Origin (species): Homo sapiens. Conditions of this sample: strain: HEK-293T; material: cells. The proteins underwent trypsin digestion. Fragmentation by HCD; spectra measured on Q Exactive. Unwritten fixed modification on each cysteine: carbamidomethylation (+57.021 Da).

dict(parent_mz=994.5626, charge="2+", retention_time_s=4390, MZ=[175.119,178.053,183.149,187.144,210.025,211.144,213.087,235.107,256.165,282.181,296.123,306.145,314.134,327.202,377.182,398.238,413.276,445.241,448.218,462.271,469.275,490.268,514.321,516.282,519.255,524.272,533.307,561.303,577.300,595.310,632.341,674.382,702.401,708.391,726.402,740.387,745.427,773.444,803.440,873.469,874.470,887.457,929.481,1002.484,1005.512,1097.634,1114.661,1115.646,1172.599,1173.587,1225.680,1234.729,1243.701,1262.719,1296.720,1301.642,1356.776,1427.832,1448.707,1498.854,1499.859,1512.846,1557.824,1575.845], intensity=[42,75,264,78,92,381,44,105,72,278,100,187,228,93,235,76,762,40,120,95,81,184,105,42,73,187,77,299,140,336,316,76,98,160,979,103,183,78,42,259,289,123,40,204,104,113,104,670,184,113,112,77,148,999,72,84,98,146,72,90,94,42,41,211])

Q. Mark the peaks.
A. 413.276: y4 | 514.321: y5 | 726.402: y7 | 873.469: y8 | 1114.661: y10 | 1243.701: y11 | 1356.776: y12 | 1427.832: y13 | 1498.854: y14 | 235.107: b2 | 306.145: b3 | 377.182: b4 | 490.268: b5 | 561.303: b6 | 632.341: b7 | 745.427: b8 | 874.470: b9 | 1115.646: b11 | 1262.719: b12 | 1575.845: b15 | 708.391: y7-H2O | 1225.680: y11-H2O | 1097.634: b11-H2O | 1557.824: b15-H2O | 462.271: a5 | 533.307: a6 | 183.149: internal-PL-CO | 211.144: internal-PL | 213.087: internal-PD | 256.165: internal-AAL | 282.181: internal-PLA | 296.123: internal-PDT-H2O | 314.134: internal-PDT | 327.202: internal-AALA | 524.272: internal-PDTPL | 595.310: internal-PDTPLA | 1499.859: y14 isotope

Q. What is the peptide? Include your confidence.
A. AYAALAALEKLFPDTPLAL [near certain]